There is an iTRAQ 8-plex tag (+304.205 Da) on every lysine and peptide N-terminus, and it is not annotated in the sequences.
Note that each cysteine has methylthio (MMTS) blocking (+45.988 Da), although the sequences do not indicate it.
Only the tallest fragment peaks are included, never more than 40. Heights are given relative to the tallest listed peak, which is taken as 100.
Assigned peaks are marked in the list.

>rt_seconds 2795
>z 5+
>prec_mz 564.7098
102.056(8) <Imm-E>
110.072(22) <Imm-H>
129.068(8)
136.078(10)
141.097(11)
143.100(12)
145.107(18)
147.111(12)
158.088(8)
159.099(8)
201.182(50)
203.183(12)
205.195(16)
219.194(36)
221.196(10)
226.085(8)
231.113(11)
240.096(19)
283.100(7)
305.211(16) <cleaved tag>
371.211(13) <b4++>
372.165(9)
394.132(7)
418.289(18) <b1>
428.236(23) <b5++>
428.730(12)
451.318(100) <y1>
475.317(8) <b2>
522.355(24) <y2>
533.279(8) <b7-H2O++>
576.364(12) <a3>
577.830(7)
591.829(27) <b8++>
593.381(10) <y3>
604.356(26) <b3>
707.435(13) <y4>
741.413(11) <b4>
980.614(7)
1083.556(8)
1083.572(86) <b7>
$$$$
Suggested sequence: LGEHNIDVLEGNEQFINAAK 0.99
Intensity explained: 58%
Bond coverage: 11 of 19
Protein's organism: Sus scrofa
Observed mass: 2818.513 Da
Order taken from the database: I6-D7, L9-I16

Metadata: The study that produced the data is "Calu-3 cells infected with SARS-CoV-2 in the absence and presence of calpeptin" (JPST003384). Sample: Homo sapiens. Experimental condition: strain: Calu-3; material: cells. Digested with trypsin. Spectrometer: TripleTOF 5600.